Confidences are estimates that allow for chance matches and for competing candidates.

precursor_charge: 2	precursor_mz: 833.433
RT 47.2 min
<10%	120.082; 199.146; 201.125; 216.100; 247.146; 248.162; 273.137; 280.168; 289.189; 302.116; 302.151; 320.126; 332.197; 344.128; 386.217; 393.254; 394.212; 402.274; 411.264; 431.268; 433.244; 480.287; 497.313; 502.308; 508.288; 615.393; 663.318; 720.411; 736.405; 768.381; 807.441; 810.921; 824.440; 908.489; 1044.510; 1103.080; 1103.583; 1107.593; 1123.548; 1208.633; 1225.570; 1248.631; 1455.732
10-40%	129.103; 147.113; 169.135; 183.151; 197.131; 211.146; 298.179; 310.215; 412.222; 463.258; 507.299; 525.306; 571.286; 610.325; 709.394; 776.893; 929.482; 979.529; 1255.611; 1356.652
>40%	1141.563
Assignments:
120.082: F immonium
129.103: y(1)-H2O
147.113: y(1)
169.135: internal-PV-CO
183.151: a(2)
197.131: internal-PV
201.125: internal-VT
211.146: b(2)
216.100: internal-TN
247.146: internal-VF
248.162: y(2)
280.168: internal-PVT-H2O
298.179: internal-PVT
310.215: b(3)
393.254: b(4)-H2O
411.264: b(4)
412.222: internal-PVTN
463.258: y(4)
497.313: a(5)
507.299: b(5)-H2O
525.306: b(5)
571.286: y(10)++
610.325: y(5)
709.394: y(6)
768.381: y(14)-NH3++
776.893: y(14)++
824.440: p-H2O++
929.482: y(8)
1044.510: y(9)
1123.548: y(10)-H2O
1141.563: y(10)
1255.611: y(11)
1356.652: y(12)
1455.732: y(13)
Match: LPVTNPDGYVFSQTK [high]
Elemental formula: C76H116N18O24 | Theoretical neutral mass: 1664.8410 Da | Source protein: Carboxypeptidase A2 (CPA2, P48052) | Organism: Homo sapiens | Precursor neutral mass: 1664.851 Da | Residues the ladder does not order: G8-Y9, S12-Q13

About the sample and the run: The origin of the sample is Homo sapiens. The experiment used HCD for fragmentation.